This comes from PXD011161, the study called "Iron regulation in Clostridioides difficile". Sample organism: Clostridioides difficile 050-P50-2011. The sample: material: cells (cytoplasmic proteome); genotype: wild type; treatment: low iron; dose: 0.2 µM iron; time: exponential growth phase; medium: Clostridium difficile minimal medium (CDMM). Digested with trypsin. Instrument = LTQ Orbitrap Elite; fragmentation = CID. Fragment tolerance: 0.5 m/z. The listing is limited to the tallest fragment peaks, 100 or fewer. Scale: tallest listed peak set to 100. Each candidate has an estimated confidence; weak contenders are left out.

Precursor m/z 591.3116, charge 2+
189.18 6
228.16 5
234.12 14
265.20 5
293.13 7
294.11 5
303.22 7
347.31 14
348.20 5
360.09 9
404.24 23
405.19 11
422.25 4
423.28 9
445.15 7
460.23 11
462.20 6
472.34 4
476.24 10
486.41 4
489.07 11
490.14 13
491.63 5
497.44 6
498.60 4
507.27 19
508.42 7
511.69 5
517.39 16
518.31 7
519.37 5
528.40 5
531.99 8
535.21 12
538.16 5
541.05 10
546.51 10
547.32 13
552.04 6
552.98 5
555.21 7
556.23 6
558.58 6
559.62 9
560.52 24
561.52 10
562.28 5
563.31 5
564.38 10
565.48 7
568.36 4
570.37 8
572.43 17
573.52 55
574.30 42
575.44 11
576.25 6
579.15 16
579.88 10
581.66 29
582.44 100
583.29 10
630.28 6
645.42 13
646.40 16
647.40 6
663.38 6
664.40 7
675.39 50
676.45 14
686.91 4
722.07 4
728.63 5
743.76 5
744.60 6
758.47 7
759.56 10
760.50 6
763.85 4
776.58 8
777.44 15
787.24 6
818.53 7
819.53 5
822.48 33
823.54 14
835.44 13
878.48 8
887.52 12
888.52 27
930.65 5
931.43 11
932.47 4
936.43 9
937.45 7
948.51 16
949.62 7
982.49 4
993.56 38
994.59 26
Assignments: y2 at 234.12, y3 at 347.31, y6 at 675.39, y7 at 822.48, y8 at 936.43, y9 at 993.56, y10++ at 541.05, b2 at 189.18, b4 at 360.09, b5 at 507.27, b8 at 835.44, b9 at 948.51, b3-H2O at 228.16, b5-NH3 at 490.14, b9-NH3 at 931.43, prec-H2O++ at 582.44, b5 M+1 at 508.42, y6 M+1 at 676.45, y7 M+1 at 823.54, b9-NH3 M+1 at 932.47, b9 M+1 at 949.62, y9 M+1 at 994.59
Proposed sequence: TSGNFTNIISK (prob. 99%)
Mass error: -0.1 ppm | Matched intensity: 37% | Cleavages seen: 7 of 10 | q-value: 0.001 | Observed mass: 1180.609 Da